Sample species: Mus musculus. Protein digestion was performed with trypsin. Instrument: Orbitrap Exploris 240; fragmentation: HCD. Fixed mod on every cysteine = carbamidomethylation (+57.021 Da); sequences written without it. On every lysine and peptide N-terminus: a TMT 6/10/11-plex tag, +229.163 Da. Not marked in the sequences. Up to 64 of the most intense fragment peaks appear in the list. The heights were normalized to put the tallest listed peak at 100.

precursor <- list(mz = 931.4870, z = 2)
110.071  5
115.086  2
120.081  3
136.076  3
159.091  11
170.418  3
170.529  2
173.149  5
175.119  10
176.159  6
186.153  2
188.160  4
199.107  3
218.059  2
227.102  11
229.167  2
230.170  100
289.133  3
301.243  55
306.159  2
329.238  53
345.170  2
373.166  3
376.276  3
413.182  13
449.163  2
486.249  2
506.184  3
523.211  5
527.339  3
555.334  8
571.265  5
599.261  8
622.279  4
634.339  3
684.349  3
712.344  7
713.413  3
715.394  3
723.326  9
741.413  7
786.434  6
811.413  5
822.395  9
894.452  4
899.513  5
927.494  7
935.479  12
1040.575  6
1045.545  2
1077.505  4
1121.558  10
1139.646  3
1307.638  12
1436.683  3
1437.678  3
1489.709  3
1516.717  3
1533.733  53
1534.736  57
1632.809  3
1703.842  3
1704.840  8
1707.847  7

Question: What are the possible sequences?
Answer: VPEWWLVTVGCMR
Posterior probability: 99%

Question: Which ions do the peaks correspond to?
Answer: 159.09 is imm(W), 175.12 is y1, 199.11 is internal PE-28, 218.06 is internal GC, 227.10 is internal PE, 230.17 is cleaved tag, 289.13 is y2-17, 301.24 is a1, 306.16 is y2, 329.24 is b1, 345.17 is internal WW-28, 373.17 is internal WW, 413.18 is internal PEW, 449.16 is y3-17, 486.25 is internal WWL, 506.18 is y4-17, 523.21 is y4, 527.34 is a3, 555.33 is b3, 599.26 is internal PEWW, 622.28 is y5, 712.34 is internal PEWWL, 713.41 is a4, 723.33 is y6, 741.41 is b4, 811.41 is internal PEWWLV, 822.40 is y7, 927.49 is b5, 935.48 is y8, 1040.58 is b6, 1121.56 is y9, 1139.65 is b7, 1307.64 is y10, 1436.68 is y11, 1437.68 is y11 isotope, 1516.72 is y12-17, 1533.73 is y12, 1534.74 is y12 isotope

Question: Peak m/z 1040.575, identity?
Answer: m/z 1040.575 represents b6, namely the first 6 residues (VPEWWL), charge 1+.

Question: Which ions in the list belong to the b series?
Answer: b1, b3, b4, b5, b6 and b7.